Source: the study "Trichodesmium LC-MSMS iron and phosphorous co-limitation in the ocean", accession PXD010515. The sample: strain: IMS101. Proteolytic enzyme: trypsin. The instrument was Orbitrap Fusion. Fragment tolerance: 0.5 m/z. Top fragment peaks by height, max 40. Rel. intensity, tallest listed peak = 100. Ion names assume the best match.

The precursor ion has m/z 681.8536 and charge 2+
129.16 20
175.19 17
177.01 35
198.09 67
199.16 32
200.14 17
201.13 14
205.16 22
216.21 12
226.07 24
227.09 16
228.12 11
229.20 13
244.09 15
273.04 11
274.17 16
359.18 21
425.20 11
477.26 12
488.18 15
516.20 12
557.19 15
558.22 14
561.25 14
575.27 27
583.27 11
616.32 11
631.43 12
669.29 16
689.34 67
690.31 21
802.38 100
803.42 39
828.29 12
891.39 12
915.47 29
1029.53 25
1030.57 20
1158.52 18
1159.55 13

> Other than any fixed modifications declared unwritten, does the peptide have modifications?
No, none to report.

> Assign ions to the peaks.
175.19 is y1; 359.18 is y3; 488.18 is y4; 575.27 is y5; 689.34 is y6; 802.38 is y7; 915.47 is y8; 1029.53 is y9; 1158.52 is y10; 205.16 is b2; 561.25 is b5; 557.19 is y5-H2O; 177.01 is a2; 690.31 is y6 iso1; 803.42 is y7 iso1; 1030.57 is y9 iso1; 1159.55 is y10 iso1

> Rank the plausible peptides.
1) GFENLLNSEAIR (99%)

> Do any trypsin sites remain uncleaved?
No missed sites.